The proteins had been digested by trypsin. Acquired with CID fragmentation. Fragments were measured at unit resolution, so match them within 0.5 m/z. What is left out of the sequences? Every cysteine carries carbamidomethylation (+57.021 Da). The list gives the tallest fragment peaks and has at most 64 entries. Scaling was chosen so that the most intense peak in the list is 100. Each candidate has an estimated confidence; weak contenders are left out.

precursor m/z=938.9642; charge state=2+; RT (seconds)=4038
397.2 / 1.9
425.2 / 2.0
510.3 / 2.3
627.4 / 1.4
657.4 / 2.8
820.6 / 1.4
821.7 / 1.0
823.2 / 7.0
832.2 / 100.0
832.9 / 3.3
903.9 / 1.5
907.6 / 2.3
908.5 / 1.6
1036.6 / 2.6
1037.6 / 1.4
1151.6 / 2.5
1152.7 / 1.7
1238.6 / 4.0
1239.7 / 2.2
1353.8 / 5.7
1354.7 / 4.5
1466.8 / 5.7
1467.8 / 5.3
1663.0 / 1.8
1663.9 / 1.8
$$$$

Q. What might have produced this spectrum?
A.
- TLPVLDSDESYFLYSK (99%)

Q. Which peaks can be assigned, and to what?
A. y3 = 397.2, y4 = 510.3, y5 = 657.4, y6 = 820.6, y14(2+) = 832.2, y7 = 907.6, y7 iso1 = 908.5, y8 = 1036.6, y8 iso1 = 1037.6, y9 = 1151.6, y9 iso1 = 1152.7, y10 = 1238.6, y10 iso1 = 1239.7, y11 = 1353.8, y11 iso1 = 1354.7, y12 = 1466.8, y12 iso1 = 1467.8

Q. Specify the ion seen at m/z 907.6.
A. The signal at m/z 907.6 corresponds to y7, namely the last 7 residues (SYFLYSK), charge 1+.

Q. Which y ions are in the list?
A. y3, y4, y5, y6, y7, y8, y9, y10, y11, y12 and y14.

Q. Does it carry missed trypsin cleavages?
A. It has none.